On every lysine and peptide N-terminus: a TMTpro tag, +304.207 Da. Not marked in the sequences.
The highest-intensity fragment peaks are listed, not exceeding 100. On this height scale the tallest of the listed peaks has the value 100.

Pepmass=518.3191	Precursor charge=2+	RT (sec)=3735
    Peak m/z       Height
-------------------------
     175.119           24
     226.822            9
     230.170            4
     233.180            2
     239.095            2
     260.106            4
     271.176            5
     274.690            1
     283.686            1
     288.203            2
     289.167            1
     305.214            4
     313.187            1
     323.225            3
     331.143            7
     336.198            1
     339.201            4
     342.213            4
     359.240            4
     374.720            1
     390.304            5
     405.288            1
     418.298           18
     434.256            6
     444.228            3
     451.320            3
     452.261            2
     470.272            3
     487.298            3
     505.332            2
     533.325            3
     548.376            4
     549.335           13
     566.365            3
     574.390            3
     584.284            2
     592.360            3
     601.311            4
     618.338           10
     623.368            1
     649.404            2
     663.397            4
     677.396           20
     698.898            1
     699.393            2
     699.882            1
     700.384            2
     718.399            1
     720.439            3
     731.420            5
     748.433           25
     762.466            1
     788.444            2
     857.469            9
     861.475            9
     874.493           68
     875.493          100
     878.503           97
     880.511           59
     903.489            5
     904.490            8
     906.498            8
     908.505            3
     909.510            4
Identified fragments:
748.433 b5
175.119 y1
677.396 b4
418.298 b1
549.335 b2
618.338 y6
331.143 internal-MGAA
271.176 y2-NH3
390.304 a1
342.213 y3-NH3
601.311 y6-NH3
305.214 tag ion
260.106 internal-MGA
359.240 y3
720.439 a5
487.298 y5
470.272 y5-NH3
288.203 y2
649.404 a4
313.187 internal-GAAL
Candidates, best first: {"IMGAALR": 0.98}
Mods: only the fixed ones; Molecular formula: C39[13C]7H83N11[15N]2O11S; Theoretical neutral mass: 1034.6231 Da; Intensity explained: 26%; Bond coverage: 5 of 6; Species: Bdellovibrio bacteriovorus; Order not fixed by the main ion series: G3-A4

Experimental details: Organism: Bdellovibrio bacteriovorus HD100. Experimental condition: strain: HD100 and K-12 MG1655; material: cell pellet; genotype: wild type; medium: Ca/HEPES buffer. Proteins were proteolysed with trypsin. Run on Orbitrap Fusion Lumos.